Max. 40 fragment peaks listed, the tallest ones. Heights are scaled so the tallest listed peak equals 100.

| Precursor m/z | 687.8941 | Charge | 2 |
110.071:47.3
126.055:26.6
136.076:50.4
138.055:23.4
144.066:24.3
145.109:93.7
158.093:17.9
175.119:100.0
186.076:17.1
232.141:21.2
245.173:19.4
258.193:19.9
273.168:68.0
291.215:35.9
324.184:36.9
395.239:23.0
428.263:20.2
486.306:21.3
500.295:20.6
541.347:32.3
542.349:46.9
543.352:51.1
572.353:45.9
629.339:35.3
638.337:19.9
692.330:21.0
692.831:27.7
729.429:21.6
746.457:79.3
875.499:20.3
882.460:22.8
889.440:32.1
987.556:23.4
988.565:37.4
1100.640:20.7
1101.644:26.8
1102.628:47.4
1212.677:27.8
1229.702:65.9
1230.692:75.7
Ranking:
* (itraq4)-QNLEPVVYLR [secure]
Modifications: an iTRAQ 4-plex tag on the N-terminus; Monoisotopic mass: 1373.7789 Da; Error: -3.8 ppm; Intensity explained: 39%; Cleavages seen: 4 of 9; Protein match: Adam6 protein (Adam6a, Q32NZ3); Location: 699-708; Species: Mus musculus; Precursor neutral mass: 1373.774 Da
Ions assigned: 136.076 -> Imm-Y, 145.109 -> cleaved tag, 158.093 -> y(1)-NH3, 175.119 -> y(1), 245.173 -> a(1), 273.168 -> b(1), 500.295 -> b(3), 629.339 -> b(4), 729.429 -> y(6)-NH3, 746.457 -> y(6), 875.499 -> y(7), 1102.628 -> y(9)

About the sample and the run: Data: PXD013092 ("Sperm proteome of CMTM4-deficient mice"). Species: Mus musculus. Sample details: material: sperm; itraq mix: Cmtm4 knockout and wild type. The digesting enzyme was trypsin. MS used: Q Exactive.